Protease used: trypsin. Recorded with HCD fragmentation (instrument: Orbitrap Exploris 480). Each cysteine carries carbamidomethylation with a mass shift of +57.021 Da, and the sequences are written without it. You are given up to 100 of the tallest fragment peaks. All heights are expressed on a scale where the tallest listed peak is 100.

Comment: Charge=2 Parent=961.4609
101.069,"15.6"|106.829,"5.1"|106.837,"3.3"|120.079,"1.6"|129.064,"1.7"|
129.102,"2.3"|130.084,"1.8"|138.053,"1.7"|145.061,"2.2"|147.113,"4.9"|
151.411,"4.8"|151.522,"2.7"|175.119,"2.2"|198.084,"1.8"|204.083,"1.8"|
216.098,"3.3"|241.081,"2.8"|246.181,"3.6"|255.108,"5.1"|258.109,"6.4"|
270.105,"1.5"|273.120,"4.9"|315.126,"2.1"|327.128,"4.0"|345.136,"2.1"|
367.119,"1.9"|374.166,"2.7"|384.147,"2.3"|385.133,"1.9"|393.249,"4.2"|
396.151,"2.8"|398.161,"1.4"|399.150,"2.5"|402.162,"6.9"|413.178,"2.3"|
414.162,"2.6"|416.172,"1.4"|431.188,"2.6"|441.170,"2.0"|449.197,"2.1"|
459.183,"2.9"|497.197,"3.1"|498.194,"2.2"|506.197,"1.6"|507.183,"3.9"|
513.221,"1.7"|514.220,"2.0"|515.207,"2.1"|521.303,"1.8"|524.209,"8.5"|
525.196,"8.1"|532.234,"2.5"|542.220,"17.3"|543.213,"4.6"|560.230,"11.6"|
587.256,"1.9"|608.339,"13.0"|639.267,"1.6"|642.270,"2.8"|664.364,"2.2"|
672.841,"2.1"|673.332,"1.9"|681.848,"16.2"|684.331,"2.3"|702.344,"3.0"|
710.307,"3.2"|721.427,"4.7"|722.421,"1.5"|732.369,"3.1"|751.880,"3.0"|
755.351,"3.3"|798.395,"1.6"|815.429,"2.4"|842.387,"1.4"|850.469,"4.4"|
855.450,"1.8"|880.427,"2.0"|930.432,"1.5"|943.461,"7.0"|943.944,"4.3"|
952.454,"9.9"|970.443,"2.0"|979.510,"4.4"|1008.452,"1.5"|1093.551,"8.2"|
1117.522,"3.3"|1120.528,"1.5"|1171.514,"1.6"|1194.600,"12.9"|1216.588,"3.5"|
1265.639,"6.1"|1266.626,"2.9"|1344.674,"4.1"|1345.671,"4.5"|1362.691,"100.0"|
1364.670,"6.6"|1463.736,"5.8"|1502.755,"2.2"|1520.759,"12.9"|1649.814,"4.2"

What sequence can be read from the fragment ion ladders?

Precursor m/z 961.4609 at 2+ works out to 1920.907 Da neutral mass.

Reading the y ions from the C-terminus, with water plus a proton (19.018) as the start:
y1 147.113: +128.095 = K
y2 246.181: +99.068 = V
y3 393.249: +147.068 = F
y4 521.303: +128.054 = Q
y5 608.339: +87.036 = S
y6 721.427: +113.088 = L/I
y7 850.469: +129.042 = E
y8 979.510: +129.041 = E
y9 1093.551: +114.041 = N
y10 1194.600: +101.049 = T
y11 1265.639: +71.039 = A
y12 1362.691: +97.052 = P
y13 1463.736: +101.045 = T
y14 1520.759: +57.023 = G
y15 1649.814: +129.055 = E
From the final y ion to the whole peptide (MH+): 272.10 = an unread stretch

b ladder, read from the N-terminal end, beginning with a proton (1.007):
b2 145.061: +144.054 = maybe G + S; order not shown
b3 273.120: +128.059 = Q
b4 402.162: +129.042 = E
b5 459.183: +57.021 = G
b6 560.230: +101.047 = T

What the steps support is [144.054]QEGTPATNEELSQFVK; they leave the rest open. L stands for leucine or isoleucine, which have the same mass.

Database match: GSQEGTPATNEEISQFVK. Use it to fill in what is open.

144.054: GS, 144.053 by calculation
Whole peptide: calculated 1920.907 Da, measured 1920.907.

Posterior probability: 0.99
Identified fragments:
101.069  imm. Q
120.079  imm. F
129.102  y1-H2O
130.084  y1-NH3
145.061  b2
147.113  y1
216.098  internal-SQ
246.181  y2
255.108  b3-H2O
258.109  internal-QE
273.120  b3
374.166  a4
384.147  b4-H2O
385.133  b4-NH3
393.249  y3
402.162  b4
431.188  a5
441.170  b5-H2O
459.183  b5
521.303  y4
532.234  a6
542.220  b6-H2O
560.230  b6
608.339  y5
639.267  b7-H2O
642.270  internal-PATNEE
672.841  y12-H2O++
673.332  y12-NH3++
681.848  y12++
710.307  b8-H2O
721.427  y6
732.369  y13++
751.880  y14-H2O++
850.469  y7
880.427  y16-H2O++
952.454  parent-H2O++
979.510  y8
1093.551  y9
1194.600  y10
1265.639  y11
1344.674  y12-H2O
1345.671  y12-NH3
1362.691  y12
1463.736  y13
1502.755  y14-H2O
1520.759  y14
1649.814  y15